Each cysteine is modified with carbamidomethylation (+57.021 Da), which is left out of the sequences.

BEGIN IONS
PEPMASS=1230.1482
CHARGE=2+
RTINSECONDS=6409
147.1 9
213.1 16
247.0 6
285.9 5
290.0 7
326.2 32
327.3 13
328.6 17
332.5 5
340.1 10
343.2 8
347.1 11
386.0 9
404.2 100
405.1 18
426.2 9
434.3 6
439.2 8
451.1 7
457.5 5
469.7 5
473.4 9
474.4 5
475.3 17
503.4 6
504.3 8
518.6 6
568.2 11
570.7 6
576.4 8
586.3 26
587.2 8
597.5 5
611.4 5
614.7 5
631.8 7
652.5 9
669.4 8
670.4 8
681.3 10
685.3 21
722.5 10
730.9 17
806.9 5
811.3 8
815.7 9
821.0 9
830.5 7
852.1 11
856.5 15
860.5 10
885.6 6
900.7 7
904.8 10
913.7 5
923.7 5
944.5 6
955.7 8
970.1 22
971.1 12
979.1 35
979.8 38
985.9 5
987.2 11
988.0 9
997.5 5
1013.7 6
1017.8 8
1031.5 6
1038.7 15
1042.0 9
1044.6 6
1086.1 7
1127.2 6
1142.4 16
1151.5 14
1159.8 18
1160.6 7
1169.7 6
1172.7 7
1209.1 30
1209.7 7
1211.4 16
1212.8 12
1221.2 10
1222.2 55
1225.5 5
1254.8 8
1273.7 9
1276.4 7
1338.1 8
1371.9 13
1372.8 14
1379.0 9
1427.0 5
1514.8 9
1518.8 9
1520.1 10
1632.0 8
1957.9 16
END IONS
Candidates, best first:
1. (+43.01)-DMGGVPDLLFVIDTNKEQLAIK, good, 85%
Modified residues: carbamylation on the N-terminus; Precursor mass error: +1.7 ppm; Intensity explained: 30%; Bonds covered: 11 of 21; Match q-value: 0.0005; Source protein: Small ribosomal subunit protein uS2 (rpsB, A9W4G3); Protein positions: 153-174; Observed mass: 2458.282 Da
Peak labels: {"y1": 147.1, "b2": 290.0, "b3": 347.1, "b4-H2O": 386.0, "b4": 404.2, "b4 isotope": 405.1, "a5": 475.3, "b5": 503.4, "a9": 913.7, "y17-H2O 2+": 970.1, "y17 2+": 979.1, "y9": 1044.6, "y21 2+": 1151.5, "y10": 1159.8, "y10 isotope": 1160.6, "b11-H2O": 1169.7, "precursor-H2O 2+": 1221.2, "y11-H2O": 1254.8, "y12": 1371.9, "y12 isotope": 1372.8, "y13": 1518.8, "y14": 1632.0}

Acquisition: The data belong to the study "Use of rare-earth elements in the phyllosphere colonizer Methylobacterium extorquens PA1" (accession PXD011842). Taxon: Methylorubrum extorquens PA1. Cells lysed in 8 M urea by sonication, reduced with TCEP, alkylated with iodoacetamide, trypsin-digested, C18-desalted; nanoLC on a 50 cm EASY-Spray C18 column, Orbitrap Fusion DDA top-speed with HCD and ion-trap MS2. The digesting enzyme was trypsin. Spectra were acquired by HCD fragmentation; the instrument was Orbitrap Fusion. MS2 resolution: low (0.5 m/z tolerance).